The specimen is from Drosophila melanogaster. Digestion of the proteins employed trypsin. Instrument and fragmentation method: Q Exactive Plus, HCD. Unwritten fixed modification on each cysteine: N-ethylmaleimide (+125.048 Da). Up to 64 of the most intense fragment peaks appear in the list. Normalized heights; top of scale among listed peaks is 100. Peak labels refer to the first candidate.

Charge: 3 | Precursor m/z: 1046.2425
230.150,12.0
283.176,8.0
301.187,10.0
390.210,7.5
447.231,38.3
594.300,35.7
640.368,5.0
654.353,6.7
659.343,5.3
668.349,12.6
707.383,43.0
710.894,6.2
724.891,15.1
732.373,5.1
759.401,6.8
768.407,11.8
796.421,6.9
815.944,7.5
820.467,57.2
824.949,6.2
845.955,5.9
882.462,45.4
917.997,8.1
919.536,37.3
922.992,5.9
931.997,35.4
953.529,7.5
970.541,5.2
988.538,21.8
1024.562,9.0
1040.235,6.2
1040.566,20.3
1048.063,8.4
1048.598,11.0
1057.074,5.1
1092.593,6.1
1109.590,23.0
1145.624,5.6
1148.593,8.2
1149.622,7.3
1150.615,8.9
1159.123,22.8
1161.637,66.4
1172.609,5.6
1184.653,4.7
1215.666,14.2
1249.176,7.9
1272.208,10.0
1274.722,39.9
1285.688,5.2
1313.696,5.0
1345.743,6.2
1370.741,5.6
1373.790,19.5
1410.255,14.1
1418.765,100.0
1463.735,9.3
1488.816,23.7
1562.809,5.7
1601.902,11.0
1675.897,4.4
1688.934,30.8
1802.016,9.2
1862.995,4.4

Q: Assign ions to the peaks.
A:
ion	m/z
y4	390.210
y5	447.231
y6	594.300
y7	707.383
y8	820.467
y9	919.536
y11	1161.637
y12	1274.722
y13	1373.790
y14	1488.816
y15	1601.902
y16	1688.934
y17	1802.016
y20++	1057.074
y21++	1092.593
y23++	1184.653
y24++	1249.176
y25++	1313.696
y27++	1418.765
b3	301.187
b6	640.368
b9	953.529
b10	1024.562
b13++	668.349
b14++	724.891
b15++	768.407
b16++	824.949
b17++	882.462
b18	1862.995
b18++	931.997
b19++	988.538
b21++	1109.590
b22++	1159.123
b23++	1215.666
b24++	1272.208
b25++	1345.743
y20-H2O++	1048.063
y27-NH3++	1410.255
b3-H2O	283.176
b13-H2O++	659.343
b15-H2O++	759.401
b16-H2O++	815.944
b18-H2O++	922.992
b22-NH3++	1150.615
precursor-H2O+++	1040.235
precursor-NH3+++	1040.566
TK internal	230.150

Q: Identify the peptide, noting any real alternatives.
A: ATKPLEEALASSHLSLDVINQVILFGGGTR
How sure: confident, 99%

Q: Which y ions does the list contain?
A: y4, y5, y6, y7, y8, y9, y11, y12, y13, y14, y15, y16, y17, y20, y21, y23, y24, y25 and y27.

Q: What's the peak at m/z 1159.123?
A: The ion b22++ gives the peak at m/z 1159.123; it corresponds to the first 22 residues (ATKPLEEALASSHLSLDVINQV), charge 2+.

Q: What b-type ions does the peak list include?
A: b3, b6, b9, b10, b13, b14, b15, b16, b17, b18, b19, b21, b22, b23, b24 and b25.